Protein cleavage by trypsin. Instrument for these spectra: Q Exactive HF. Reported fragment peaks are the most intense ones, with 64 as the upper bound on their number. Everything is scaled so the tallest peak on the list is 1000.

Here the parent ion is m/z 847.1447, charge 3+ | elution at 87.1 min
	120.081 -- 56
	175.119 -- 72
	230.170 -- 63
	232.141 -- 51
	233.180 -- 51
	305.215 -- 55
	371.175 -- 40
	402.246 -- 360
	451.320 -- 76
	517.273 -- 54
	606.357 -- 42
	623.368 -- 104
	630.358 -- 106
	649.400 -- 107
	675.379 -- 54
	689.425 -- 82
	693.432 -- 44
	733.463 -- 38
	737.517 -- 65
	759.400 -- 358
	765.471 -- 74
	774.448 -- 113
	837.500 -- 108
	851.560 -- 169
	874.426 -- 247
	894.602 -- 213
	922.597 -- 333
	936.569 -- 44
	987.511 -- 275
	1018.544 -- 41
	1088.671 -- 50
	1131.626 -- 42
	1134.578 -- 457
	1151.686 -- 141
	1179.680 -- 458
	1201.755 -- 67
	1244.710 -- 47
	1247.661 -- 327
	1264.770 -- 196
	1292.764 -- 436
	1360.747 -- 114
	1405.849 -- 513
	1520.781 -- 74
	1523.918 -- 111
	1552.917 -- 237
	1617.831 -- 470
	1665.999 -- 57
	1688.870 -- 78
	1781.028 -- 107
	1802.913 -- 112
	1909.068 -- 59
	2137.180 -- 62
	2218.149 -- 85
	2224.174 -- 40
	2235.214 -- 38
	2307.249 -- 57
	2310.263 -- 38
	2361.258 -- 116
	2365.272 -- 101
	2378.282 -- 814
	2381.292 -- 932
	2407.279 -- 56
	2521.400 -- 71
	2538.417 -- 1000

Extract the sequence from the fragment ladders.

For precursor m/z 847.1447 and charge 3+: neutral mass 2538.412 Da.

With water plus a proton (19.018) as the starting point, the y ladder from the C-terminus reads:
y1 175.119: +156.101 = R
y2 232.141: +57.022 = G
y4 402.246: +170.105 = a gap, perhaps A + V, or G + L/I
y5 517.273: +115.027 = D
y6 630.358: +113.085 = L/I
y7 759.400: +129.042 = E
y8 874.426: +115.026 = D
y9 987.511: +113.085 = L/I
y10 1134.578: +147.067 = F
y11 1247.661: +113.083 = L/I
y12 1360.747: +113.086 = L/I
y13 1520.781: +160.034 = C(+57.02)
y14 1617.831: +97.050 = P
y15 1688.870: +71.039 = A
y16 1802.913: +114.043 = N
Between the last y ion and the whole peptide (MH+): 736.51 = K(+304.21) with the terminal +304.21

Beginning at a proton (1.007), read the b ions from the N-terminus:
b1 737.517: +736.510 = K(+304.21) with the terminal +304.21
b2 851.560: +114.043 = N
b3 922.597: +71.037 = A
b5 1179.680: +257.083 = a gap, perhaps C(+57.02) + P, or E + Q
b6 1292.764: +113.084 = L/I
b7 1405.849: +113.085 = L/I
b8 1552.917: +147.068 = F
b9 1665.999: +113.082 = L/I
b10 1781.028: +115.029 = D

Partial sequence: [TMTpro]-K[TMTpro]NAPC[Carbamidomethyl]LLFLDELD[gap 170.105]GR. L is written for L/I.

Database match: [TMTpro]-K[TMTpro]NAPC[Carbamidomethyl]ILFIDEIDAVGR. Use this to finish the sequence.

170.105 = AV (calculated 170.106)
Its calculated mass is 2538.413 Da, and the precursor gives 2538.412.

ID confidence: high, 99%
Ions assigned: 175.119 y1+, 232.141 y2+, 402.246 y4+, 517.273 y5+, 630.358 y6+, 759.400 y7+, 874.426 y8+, 987.511 y9+, 1134.578 y10+, 1247.661 y11+, 1360.747 y12+, 1520.781 y13+, 1617.831 y14+, 1688.870 y15+, 1802.913 y16+, 737.517 b1+, 851.560 b2+, 922.597 b3+, 1179.680 b5+, 1292.764 b6+, 1405.849 b7+, 1552.917 b8+, 1665.999 b9+, 1781.028 b10+, 894.602 a3+, 1151.686 a5+, 1264.770 a6+, 371.175 internal PC[Carbamidomethyl]I, 120.081 immonium F, 305.215 tag ion